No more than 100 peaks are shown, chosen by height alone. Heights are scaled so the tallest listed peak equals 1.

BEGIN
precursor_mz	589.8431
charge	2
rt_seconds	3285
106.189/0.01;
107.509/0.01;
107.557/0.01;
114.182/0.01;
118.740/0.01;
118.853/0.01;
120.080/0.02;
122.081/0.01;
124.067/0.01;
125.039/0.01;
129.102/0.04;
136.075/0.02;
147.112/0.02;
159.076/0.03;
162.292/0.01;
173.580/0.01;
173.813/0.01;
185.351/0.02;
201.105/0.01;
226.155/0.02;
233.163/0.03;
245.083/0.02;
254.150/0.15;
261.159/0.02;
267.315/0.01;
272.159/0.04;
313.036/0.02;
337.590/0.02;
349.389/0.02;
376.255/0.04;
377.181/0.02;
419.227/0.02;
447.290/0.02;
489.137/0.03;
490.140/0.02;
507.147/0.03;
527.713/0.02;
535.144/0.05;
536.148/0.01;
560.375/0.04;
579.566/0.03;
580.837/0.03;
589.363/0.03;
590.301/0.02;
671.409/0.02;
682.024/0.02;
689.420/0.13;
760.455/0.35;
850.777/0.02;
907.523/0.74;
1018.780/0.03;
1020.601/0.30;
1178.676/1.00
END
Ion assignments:
ion	m/z
y1 +K	147.112
y3 +TK	376.255
y4 +A	447.290
y5 +L	560.375
y6 +E	689.420
y7 +A	760.455
y8 +F	907.523
y9 +I	1020.601
b2 +GT	159.076
b3 +I	272.159
b4 +F	419.227
y1-H2O	129.102
y6-H2O	671.409
b3-H2O	254.150
p-H2O^2	580.837
p	1178.676
IF-CO internal	233.163
IF internal	261.159
immonium F	120.080
Call: GTIFAELATKK (near certain)
Modifications: none | Mass error: +0.8 ppm | Protein: Cyclin-dependent kinase 1 (CDK1, P06493) | Location: 191-201 | Protein's organism: Homo sapiens | Observed mass: 1177.672 Da

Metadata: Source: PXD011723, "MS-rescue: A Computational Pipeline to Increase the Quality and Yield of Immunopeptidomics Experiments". This one is from Homo sapiens. Prep note: protease digestion skipped. These spectra were measured on Orbitrap Fusion Lumos.